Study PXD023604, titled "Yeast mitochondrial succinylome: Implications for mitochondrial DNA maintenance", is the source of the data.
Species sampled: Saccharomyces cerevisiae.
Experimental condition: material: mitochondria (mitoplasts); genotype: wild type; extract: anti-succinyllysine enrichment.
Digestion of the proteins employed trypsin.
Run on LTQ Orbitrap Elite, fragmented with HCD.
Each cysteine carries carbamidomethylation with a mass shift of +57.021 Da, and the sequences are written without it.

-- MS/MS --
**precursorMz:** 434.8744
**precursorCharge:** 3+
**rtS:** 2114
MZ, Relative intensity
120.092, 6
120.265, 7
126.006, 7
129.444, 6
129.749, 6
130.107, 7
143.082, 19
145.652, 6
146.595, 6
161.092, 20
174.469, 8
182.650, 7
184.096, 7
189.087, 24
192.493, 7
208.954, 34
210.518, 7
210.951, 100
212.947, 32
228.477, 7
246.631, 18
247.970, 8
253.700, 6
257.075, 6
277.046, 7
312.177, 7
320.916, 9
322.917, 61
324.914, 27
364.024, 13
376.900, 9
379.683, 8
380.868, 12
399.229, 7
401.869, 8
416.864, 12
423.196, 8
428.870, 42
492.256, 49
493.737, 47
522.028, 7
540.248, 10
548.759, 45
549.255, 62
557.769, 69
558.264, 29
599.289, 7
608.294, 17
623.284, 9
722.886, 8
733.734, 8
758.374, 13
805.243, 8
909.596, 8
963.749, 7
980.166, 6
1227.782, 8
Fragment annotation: 492.256 y4, 246.631 y4++, 379.683 y6++, 493.737 y7++, 557.769 y8++, 608.294 y9++, 189.087 b2, 548.759 y8-H2O++, 549.255 y8-NH3++, 599.289 y9-H2O++, 161.092 a2, 428.870 parent-H2O+++
Top hit: STQK(succ)EHPGYR
Certainty: high, 90%
PTMs: succinylation on K4
Molecular formula: C55H83N17O20
Error: +1.0 ppm
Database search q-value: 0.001